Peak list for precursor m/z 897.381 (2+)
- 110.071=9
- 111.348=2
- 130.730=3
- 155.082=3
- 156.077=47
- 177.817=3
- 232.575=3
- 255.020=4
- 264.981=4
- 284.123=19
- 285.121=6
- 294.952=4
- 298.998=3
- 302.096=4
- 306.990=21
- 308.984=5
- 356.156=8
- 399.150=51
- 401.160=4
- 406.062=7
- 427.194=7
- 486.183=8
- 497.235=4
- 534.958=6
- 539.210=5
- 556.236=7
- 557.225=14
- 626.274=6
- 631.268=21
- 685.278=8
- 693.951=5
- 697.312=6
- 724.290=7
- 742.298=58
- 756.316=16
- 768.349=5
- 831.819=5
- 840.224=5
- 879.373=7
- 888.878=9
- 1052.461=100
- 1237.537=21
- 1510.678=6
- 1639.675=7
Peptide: PGEDSAGQPAQAEEAAEH
Est. probability: 99%
Modified residues: none | Theoretical neutral mass: 1792.7500 Da | Intensity explained: 77% | Taxon: Homo sapiens | Residues the ladder does not order: P1-G2, G7-Q8, P9-Q11
Peak identities: 110.071 [imm(H)], 155.082 [b2], 156.077 [y1], 284.123 [b3], 285.121 [y2], 302.096 [internal GED], 356.156 [y3], 399.150 [b4], 427.194 [y4], 486.183 [b5], 497.235 [internal PAQAE], 539.210 [b6-H2O], 556.236 [y5], 557.225 [b6], 626.274 [internal PAQAEE], 685.278 [y6], 724.290 [b8-H2O], 742.298 [b8], 756.316 [y7], 888.878 [precursor-NH3²⁺], 1052.461 [y10], 1237.537 [y12], 1639.675 [y16]

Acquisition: Origin (species): Homo sapiens. Fragmentation by HCD.